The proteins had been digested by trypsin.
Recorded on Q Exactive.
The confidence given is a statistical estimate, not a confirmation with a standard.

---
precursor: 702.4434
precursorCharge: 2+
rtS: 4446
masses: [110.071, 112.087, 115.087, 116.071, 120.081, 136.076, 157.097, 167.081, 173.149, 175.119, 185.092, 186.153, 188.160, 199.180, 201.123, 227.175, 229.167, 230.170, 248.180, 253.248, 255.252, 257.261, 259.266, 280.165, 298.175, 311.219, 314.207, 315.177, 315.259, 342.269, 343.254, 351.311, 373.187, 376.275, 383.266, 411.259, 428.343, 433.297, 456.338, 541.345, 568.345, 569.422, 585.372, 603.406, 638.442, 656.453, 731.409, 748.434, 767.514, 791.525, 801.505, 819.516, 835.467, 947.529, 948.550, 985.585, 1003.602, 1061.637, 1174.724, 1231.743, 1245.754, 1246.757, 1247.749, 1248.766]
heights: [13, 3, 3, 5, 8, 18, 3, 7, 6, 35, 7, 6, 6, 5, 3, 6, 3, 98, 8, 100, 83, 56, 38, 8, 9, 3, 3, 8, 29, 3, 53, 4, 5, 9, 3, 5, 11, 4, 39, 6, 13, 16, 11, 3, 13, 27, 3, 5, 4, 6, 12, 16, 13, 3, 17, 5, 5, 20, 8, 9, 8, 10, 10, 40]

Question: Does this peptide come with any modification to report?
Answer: Yes. Modification entry: a TMT 6/10/11-plex tag on the N-terminus.

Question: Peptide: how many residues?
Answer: 10 residues long.

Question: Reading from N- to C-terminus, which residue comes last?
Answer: R = arginine.

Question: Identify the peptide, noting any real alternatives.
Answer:
1) [TMT6plex]-LIISYPSLLR 99%

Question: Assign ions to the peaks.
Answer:
175.119	y1+
585.372	y5+
748.434	y6+
835.467	y7+
948.550	y8+
1061.637	y9+
343.254	b1+
456.338	b2+
569.422	b3+
656.453	b4+
819.516	b5+
1003.602	b7+
568.345	y5-NH3+
731.409	y6-NH3+
638.442	b4-H2O+
801.505	b5-H2O+
985.585	b7-H2O+
315.259	a1+
428.343	a2+
791.525	a5+
280.165	internal PSL-H2O
298.175	internal PSL
314.207	internal IIS
411.259	internal PSLL
112.087	imm. R-NH3
136.076	imm. Y
230.170	whole tag

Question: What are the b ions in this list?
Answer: b1, b2, b3, b4, b5 and b7.

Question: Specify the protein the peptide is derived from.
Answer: Uridine 5'-monophosphate synthase (KIW84_056101, A0A9D4WYE7, Pisum sativum), residues 41 to 50.